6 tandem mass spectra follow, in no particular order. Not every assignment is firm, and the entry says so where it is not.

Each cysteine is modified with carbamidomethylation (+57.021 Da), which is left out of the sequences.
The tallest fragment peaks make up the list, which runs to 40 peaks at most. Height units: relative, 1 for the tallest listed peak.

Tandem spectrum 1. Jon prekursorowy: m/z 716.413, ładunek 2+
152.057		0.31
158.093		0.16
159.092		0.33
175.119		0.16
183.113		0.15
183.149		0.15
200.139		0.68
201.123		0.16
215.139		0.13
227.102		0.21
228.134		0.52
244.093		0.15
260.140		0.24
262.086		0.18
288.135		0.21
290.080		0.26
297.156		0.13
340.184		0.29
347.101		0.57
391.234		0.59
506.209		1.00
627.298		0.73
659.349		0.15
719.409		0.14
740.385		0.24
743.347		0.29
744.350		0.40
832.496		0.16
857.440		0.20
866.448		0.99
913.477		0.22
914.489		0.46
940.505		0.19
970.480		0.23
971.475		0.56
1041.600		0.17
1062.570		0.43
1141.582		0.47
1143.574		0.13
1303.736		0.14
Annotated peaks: 391.234 -> y3, 1041.600 -> b9, 832.496 -> y7, 1303.736 -> y11, 719.409 -> y6
Rank 1: KTQEILSQLPFK (probable, 90%)
Monoisotopic mass: 1430.8133 Da
Share of listed intensity explained: 9%
Backbone bonds with an ion: 4 of 11
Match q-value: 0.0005
Protein: Glutaredoxin-1 (Glrx, Q9QUH0)

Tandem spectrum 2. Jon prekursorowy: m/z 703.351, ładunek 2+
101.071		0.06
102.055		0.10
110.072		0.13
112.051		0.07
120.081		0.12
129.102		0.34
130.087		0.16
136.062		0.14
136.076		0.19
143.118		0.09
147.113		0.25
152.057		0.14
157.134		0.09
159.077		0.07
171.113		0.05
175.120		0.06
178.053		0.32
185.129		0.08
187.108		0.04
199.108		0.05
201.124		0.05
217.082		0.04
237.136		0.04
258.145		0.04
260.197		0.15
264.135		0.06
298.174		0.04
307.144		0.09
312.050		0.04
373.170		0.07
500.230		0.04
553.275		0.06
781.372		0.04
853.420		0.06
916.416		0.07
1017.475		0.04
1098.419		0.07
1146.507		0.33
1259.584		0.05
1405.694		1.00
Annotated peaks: 1405.694 -> precursor, 129.102 -> y1-H2O, 1146.507 -> b10, 147.113 -> y1, 130.087 -> y1-NH3, 260.197 -> y2, 120.081 -> F immonium, 102.055 -> E immonium, 916.416 -> b8, 853.420 -> y7, 553.275 -> b5, 1259.584 -> b11, 1017.475 -> b9, 500.230 -> b9-H2O(2+)
Rank 1: SPRPDSFETEIK (probable, 90%)
Monoisotopic mass: 1404.6885 Da
Share of listed intensity explained: 56%
Backbone bonds with an ion: 5 of 11
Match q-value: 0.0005
Protein: Rab3 GTPase-activating protein non-catalytic subunit (Rab3gap2, Q8BMG7)

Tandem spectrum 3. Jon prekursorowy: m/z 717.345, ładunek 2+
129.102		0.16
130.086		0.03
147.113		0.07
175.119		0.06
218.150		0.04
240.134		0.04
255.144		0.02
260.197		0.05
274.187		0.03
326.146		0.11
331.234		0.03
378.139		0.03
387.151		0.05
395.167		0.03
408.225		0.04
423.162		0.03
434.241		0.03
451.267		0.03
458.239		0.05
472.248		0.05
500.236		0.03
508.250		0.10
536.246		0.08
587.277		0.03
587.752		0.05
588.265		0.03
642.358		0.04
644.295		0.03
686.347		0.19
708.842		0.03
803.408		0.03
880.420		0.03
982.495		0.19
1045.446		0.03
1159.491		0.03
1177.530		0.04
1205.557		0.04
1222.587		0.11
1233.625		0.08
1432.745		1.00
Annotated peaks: 129.102 -> y1-H2O, 147.113 -> y1, 587.752 -> b9(2+), 260.197 -> y2, 1177.530 -> y9, 240.134 -> b2-NH3, 803.408 -> y6, 130.086 -> y1-NH3, 644.295 -> b10(2+), 1045.446 -> b8
Rank 1: KQCVDHYNEIK (probable, 90%)
Monoisotopic mass: 1432.6769 Da
Share of listed intensity explained: 17%
Backbone bonds with an ion: 5 of 10
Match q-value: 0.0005
Protein: NADH dehydrogenase [ubiquinone] 1 alpha subcomplex subunit 10, mitochondrial (Ndufa10, Q99LC3)

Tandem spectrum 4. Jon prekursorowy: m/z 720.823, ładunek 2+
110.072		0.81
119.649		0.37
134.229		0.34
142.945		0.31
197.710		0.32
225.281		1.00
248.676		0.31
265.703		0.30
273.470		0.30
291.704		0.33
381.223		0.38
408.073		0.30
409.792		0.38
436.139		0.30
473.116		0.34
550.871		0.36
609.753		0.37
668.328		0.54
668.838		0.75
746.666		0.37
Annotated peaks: 110.072 -> H immonium, 381.223 -> y3
Rank 1: QSTENADQDAPHK (uncertain, 60%)

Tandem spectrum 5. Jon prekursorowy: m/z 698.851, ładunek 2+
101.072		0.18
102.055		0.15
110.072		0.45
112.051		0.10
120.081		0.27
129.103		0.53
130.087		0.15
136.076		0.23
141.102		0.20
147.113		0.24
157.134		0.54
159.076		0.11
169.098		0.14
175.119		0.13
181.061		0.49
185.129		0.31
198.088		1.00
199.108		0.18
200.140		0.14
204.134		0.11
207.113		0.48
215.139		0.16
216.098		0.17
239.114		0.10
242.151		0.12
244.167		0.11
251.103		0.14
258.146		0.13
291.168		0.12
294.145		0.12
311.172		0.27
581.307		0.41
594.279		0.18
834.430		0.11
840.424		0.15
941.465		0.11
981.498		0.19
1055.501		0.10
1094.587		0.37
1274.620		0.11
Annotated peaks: 129.103 -> y1-H2O, 147.113 -> y1, 136.076 -> Y immonium, 840.424 -> y8, 130.087 -> y1-NH3, 102.055 -> E immonium, 291.168 -> y3, 941.465 -> y9, 204.134 -> y2, 1055.501 -> y10
Rank 1: DLINTGIYESSGK (probable, 90%)
Monoisotopic mass: 1395.6882 Da
Share of listed intensity explained: 20%
Backbone bonds with an ion: 6 of 12
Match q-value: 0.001

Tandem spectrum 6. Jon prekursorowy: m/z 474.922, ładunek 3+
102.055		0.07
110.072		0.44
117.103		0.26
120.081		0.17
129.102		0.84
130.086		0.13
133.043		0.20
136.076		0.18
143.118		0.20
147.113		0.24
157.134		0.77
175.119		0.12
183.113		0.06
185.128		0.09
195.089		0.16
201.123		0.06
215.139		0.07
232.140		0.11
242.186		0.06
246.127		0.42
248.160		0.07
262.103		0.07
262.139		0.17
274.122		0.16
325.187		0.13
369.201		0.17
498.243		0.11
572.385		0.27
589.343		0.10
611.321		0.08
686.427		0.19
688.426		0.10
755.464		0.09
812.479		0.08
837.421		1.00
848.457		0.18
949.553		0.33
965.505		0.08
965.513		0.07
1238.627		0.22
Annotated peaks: 129.102 -> y1-H2O, 157.134 -> a2, 147.113 -> y1, 1238.627 -> y10, 133.043 -> C(cam) immonium, 120.081 -> F immonium, 130.086 -> y1-NH3, 185.128 -> b2, 965.513 -> y8, 248.160 -> y2
Rank 1: ALLCCFSIPLTK (favoured, 80%) or TVYPMERLVADK at M+1 (outside chance, 5%)
The fragments do not clearly separate these candidates.

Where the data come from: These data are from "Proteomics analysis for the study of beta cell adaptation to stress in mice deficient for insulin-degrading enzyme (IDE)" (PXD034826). organism=Mus musculus. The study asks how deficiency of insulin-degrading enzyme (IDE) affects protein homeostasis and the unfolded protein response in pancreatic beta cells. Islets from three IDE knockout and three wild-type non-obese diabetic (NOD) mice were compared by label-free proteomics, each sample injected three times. The sample was digested using trypsin. What were the spectra measured on? timsTOF. Fragment peaks have been charge-reduced to 1+ wherever their charge could be determined.